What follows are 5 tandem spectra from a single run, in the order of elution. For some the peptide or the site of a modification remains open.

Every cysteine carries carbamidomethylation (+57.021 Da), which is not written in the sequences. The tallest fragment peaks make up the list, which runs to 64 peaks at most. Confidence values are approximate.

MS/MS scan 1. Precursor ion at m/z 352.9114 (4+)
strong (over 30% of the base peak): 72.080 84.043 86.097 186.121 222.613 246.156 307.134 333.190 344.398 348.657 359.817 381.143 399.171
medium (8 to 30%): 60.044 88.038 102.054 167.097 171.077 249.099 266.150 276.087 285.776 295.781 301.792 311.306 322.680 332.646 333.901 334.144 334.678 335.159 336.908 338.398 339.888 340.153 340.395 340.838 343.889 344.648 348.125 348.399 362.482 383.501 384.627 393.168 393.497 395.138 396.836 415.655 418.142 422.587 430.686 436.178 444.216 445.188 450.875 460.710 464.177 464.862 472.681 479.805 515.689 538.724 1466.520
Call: unassigned
Measured neutral mass: 1407.616 Da

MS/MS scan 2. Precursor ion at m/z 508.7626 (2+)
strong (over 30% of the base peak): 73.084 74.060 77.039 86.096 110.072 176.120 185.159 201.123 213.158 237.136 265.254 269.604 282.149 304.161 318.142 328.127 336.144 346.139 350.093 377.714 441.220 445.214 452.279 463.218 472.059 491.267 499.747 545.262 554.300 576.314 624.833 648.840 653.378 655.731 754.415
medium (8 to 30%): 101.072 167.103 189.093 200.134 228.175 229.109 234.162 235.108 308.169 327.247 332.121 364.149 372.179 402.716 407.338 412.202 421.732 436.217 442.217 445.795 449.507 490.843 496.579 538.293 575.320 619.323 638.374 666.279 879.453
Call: [Formyl]-FSTVIHER
Match probability: 90%
Runners-up: none in contention
Calculated monoisotopic mass: 1015.5087 Da
Precursor error: +1.9 ppm
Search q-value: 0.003
Measured neutral mass: 1015.511 Da
Marked peaks:
304.16	y2
441.22	y3
554.30	y4
653.38	y5
754.42	y6
377.71	y6++
364.15	b3
463.22	b4
346.14	b3-H2O
235.11	a2
74.06	imm. T
86.10	imm. L/I
110.07	imm. H

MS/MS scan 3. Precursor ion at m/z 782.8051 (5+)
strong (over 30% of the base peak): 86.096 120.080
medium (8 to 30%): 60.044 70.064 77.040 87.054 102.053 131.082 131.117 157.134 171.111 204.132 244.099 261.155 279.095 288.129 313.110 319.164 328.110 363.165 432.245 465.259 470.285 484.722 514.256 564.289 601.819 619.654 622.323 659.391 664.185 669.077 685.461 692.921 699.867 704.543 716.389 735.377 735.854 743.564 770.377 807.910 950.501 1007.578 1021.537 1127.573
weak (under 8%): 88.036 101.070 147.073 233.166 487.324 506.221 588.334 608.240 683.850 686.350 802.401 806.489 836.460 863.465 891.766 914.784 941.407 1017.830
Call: [Formyl]-FLSQPFHVAEVFTGAPGKYVELNESIASFQGVLDGK
Match probability: 20%
Runners-up: FLSQPFHVAEVFTGAPGKYVELNES[Formyl]IASFQGVLDGK (confidence 5%); FLS[Formyl]QPFHVAEVFTGAPGKYVELNESIASFQGVLDGK (confidence 5%)
Positional isomers that this scan does not fully resolve.
Measured neutral mass: 3908.989 Da
Marked peaks under the best match:
204.13	y2
319.16	y3
432.25	y4
588.33	y6
716.39	y7
863.47	y8
950.50	y9
1021.54	y10
735.38	b20+++
261.16	a2
363.17	int(SFQ)
60.04	imm. S
70.06	imm. P
86.10	imm. L/I
87.05	imm. N
101.07	imm. Q
120.08	imm. F

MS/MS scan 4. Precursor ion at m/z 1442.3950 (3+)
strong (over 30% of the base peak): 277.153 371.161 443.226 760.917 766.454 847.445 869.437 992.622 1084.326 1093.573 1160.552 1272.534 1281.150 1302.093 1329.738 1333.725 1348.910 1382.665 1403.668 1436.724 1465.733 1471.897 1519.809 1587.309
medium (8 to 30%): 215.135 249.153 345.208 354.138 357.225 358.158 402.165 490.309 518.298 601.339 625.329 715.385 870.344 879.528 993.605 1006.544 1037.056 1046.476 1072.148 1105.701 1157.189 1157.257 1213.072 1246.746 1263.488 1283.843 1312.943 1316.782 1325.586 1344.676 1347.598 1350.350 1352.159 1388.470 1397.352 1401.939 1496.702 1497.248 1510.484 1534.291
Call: LYIQTLDPADEDKFDFDILDTTTIWPEDLIPLQPVGR + a sodium ion in place of a proton (+21.982 Da) (site open)
Match probability: 40%
Runners-up: none in contention
Measured neutral mass: 4324.163 Da
Marked peaks:
766.45	y7
879.53	y8
992.62	y9
1333.73	y12
1519.81	y13
1093.57	y19++
1281.15	y22++
277.15	b2
518.30	b4
847.45	b7
1403.67	b24++
1496.70	b25++
601.34	b5-H2O
715.39	b6-NH3
1436.72	precursor-NH3+++
358.16	int(EDL)

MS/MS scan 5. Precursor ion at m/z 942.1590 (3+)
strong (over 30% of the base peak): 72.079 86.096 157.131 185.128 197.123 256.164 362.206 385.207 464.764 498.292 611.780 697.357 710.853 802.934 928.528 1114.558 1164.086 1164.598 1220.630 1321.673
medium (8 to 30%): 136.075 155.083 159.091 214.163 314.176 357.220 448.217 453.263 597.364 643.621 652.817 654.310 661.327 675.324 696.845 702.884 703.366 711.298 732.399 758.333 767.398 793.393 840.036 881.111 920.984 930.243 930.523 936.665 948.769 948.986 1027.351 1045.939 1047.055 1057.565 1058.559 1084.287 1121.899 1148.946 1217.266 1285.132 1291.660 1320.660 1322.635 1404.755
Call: AIAELVSDWTNVVLAYEPVWAIGTGK + a sodium ion in place of a proton (+21.982 Da) (site open)
Match probability: 40%
Runners-up: none in contention
Measured neutral mass: 2823.455 Da
Marked peaks:
362.21	y4
732.40	y7
928.53	y9
464.76	y9++
1057.57	y10
1220.63	y11
1291.66	y12
1404.76	y13
702.88	y13++
1114.56	y20++
1164.09	y21++
1285.13	y23++
1320.66	y24++
185.13	b2
256.16	b3
385.21	b4
498.29	b5
597.36	b6
157.13	a2
72.08	imm. V
86.10	imm. L/I
136.08	imm. Y
159.09	imm. W
1058.56	y10 isotope

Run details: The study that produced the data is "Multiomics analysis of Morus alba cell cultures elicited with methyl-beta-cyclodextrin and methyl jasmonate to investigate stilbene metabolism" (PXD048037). Species sampled: Morus alba. Lyophilized cells washed, phenol protein extraction, methanol/ammonium acetate precipitation, trypsin digestion, C18 cleanup; Agilent 1290 UHPLC with AdvanceBio Peptide mapping column, 3-40% ACN gradient, 6550 iFunnel Q-TOF, Auto MS/MS top 20, label-free. The sample: material: suspension culture cells; extract: total protein, phenol extraction, tryptic digest; time: 48 h. Digestion was done with trypsin. Which instrument and fragmentation? 6550 iFunnel Q-TOF LC/MS and CID.